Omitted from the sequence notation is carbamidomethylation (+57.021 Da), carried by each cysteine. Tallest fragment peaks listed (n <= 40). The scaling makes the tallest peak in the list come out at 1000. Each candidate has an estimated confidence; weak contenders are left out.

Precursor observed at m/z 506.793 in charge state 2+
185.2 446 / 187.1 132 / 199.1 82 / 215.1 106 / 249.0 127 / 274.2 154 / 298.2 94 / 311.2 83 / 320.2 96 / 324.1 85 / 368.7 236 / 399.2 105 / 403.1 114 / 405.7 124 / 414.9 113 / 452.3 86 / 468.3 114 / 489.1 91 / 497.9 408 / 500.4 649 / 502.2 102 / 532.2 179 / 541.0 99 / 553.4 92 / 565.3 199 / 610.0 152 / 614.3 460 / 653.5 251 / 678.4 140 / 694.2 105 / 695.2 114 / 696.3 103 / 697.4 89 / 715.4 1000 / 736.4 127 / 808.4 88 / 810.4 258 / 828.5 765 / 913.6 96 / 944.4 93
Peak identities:
185.2 → b2
274.2 → y2
298.2 → b3
399.2 → b4
414.9 → y7 2+
497.9 → p-H2O 2+
500.4 → y4
614.3 → y5
715.4 → y6
828.5 → y7
Likeliest peptide: ALLTNPEVR - 99%
Modifications: none
Elemental formula: C44H77N13O14
Explained intensity: 53%
Observed mass: 1011.571 Da

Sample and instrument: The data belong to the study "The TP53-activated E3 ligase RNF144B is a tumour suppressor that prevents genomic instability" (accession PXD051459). In terms of species, the sample is from Mus musculus. The digest was prepared with trypsin. Recorded with HCD fragmentation (instrument: Orbitrap Eclipse). MS2 resolution: low (0.5 m/z tolerance).